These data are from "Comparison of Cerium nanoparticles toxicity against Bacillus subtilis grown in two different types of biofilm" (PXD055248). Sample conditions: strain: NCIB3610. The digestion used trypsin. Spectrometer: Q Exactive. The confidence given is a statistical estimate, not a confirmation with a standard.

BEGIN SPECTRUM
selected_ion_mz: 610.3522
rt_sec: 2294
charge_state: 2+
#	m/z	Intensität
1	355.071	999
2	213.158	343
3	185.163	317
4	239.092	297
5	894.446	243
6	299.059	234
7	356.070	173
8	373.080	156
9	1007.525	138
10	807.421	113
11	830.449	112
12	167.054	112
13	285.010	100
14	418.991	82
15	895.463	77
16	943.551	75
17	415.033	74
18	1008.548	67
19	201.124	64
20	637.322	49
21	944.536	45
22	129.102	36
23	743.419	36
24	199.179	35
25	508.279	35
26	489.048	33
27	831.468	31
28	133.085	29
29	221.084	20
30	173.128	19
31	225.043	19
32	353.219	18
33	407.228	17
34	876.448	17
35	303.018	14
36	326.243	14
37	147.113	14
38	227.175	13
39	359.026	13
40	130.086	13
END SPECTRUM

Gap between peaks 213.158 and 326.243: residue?
It works out to 113.085, which fits leucine or isoleucine (L/I) (residue mass 113.084).

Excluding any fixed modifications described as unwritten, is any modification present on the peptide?
Yes. To be listed: oxidation on M9.

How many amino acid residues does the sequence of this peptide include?
11 residues.

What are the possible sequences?
VLISGIETM[Oxidation]IK (99%)

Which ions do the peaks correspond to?
129.102 [y(1)-H2O] | 130.086 [y(1)-NH3] | 147.113 [y(1)] | 185.163 [a(2)] | 213.158 [b(2)] | 326.243 [b(3)] | 407.228 [y(3)] | 508.279 [y(4)] | 637.322 [y(5)] | 807.421 [y(7)] | 876.448 [y(8)-H2O] | 894.446 [y(8)] | 1007.525 [y(9)]

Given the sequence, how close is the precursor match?
Calculation gives m/z 610.3520, hence an error of +0.4 ppm.

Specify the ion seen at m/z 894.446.
m/z 894.446 is identified as y(8), representing the last 8 residues (SGIETMIK), charge 1+.